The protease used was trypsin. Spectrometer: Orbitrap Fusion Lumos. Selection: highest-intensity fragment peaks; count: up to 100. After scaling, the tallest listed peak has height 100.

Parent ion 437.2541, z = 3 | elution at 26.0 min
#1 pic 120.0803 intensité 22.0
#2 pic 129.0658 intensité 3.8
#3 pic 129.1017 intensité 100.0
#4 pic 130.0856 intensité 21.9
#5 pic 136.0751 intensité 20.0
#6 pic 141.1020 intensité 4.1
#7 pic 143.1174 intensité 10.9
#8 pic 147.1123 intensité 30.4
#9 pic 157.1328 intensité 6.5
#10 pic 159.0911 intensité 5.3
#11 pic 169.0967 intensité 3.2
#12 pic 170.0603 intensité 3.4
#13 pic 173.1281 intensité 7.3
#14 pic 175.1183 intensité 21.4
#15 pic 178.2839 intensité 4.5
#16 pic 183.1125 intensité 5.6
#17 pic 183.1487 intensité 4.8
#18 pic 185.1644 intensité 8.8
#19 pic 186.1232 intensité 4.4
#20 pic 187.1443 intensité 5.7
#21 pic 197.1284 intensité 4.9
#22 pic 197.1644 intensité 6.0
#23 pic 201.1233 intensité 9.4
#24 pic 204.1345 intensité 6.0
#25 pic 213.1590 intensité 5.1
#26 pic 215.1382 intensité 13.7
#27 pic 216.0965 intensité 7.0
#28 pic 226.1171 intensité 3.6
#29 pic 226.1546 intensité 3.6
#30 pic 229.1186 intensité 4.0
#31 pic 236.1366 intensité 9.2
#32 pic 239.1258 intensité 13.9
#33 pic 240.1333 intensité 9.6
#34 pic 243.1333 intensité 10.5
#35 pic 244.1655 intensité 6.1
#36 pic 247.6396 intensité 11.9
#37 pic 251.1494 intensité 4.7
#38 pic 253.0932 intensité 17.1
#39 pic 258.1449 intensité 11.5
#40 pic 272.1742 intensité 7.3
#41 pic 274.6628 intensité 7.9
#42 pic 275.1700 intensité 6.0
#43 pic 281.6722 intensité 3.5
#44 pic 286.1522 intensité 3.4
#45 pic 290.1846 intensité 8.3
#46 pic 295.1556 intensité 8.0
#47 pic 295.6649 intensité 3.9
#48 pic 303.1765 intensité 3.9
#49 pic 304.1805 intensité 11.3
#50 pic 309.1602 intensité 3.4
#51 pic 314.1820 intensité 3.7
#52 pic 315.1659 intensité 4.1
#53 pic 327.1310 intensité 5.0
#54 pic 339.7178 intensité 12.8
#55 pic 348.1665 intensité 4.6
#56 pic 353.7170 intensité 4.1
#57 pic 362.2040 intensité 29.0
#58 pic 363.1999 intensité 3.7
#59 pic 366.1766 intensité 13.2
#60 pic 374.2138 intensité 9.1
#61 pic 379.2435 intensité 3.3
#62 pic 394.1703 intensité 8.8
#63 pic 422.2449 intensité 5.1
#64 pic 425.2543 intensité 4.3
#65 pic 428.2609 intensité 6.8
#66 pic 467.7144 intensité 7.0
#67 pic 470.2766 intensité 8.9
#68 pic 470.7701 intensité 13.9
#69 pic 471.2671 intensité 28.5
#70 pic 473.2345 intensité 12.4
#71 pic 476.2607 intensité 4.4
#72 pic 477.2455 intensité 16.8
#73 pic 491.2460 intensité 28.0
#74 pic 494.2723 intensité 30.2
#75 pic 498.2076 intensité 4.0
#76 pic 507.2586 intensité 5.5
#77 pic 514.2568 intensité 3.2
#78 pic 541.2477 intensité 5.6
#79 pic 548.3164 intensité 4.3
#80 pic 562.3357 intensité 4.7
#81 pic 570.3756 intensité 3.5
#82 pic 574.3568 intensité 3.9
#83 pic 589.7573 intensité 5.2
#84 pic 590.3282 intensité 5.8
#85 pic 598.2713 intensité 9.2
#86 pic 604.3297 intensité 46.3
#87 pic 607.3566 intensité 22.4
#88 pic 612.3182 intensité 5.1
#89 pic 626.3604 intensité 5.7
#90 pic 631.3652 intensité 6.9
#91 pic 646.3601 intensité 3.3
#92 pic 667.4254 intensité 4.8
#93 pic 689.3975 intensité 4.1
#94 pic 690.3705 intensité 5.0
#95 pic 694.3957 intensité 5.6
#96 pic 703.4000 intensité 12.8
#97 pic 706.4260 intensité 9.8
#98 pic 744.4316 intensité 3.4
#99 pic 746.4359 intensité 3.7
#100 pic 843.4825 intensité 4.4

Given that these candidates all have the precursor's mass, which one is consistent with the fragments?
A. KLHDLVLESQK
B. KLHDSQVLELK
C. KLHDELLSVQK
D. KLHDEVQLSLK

(A)
How many b and y ions match? 13 for A, 4 for B, 6 for C and 4 for D.

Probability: 0.99
Assigned peaks: {"y1": 147.1123, "y2": 275.1700, "y3": 362.2040, "y4": 491.2460, "y5": 604.3297, "y6": 703.4000, "b3": 379.2435, "b4": 494.2723, "b4(2+)": 247.6396, "b5": 607.3566, "b5(2+)": 304.1805, "b6": 706.4260, "b6(2+)": 353.7170, "y1-H2O": 129.1017, "y1-NH3": 130.0856, "y2-NH3": 258.1449, "y4-H2O": 473.2345, "b4-H2O": 476.2607, "b4-NH3": 477.2455, "b4-NH3(2+)": 239.1258, "b5-NH3": 590.3282, "b5-NH3(2+)": 295.6649, "b6-NH3": 689.3975, "int. LHD": 366.1766}